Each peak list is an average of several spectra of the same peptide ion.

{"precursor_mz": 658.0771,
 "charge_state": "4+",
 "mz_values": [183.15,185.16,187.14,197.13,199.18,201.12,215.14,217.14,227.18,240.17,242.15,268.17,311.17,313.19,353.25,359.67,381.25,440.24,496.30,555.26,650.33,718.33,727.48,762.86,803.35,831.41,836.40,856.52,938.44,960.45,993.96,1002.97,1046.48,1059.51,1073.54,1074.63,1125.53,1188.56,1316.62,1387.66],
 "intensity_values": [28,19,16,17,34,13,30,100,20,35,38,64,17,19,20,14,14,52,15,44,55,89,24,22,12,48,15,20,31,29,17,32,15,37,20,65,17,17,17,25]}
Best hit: GPILMLEGFFHAQDLEIYDQHR 99%
Chemical formula: C120H177N31O34S
Calculated mass: 2628.2795 Da
Share of listed intensity explained: 57%
Bond coverage: 16 of 21
Taxon: Escherichia coli
Order not fixed by the main ion series: G1-I3, G8-F9, Q20-R22
Assignments:
mz,ion
199.18,int IL-CO
227.18,int IL
240.17,a3
268.17,b3
353.25,a4
359.67,y5++
381.25,b4
440.24,y3
555.26,y4
718.33,y5
762.86,y12++
831.41,y6
836.40,y13++
938.44,y15++
960.45,y7
993.96,y16-H2O++
1002.97,y16++
1059.51,y17++
1073.54,y8
1188.56,y9
1316.62,y10
1387.66,y11

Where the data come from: Material from Escherichia coli was analysed. Fragmentation method: HCD.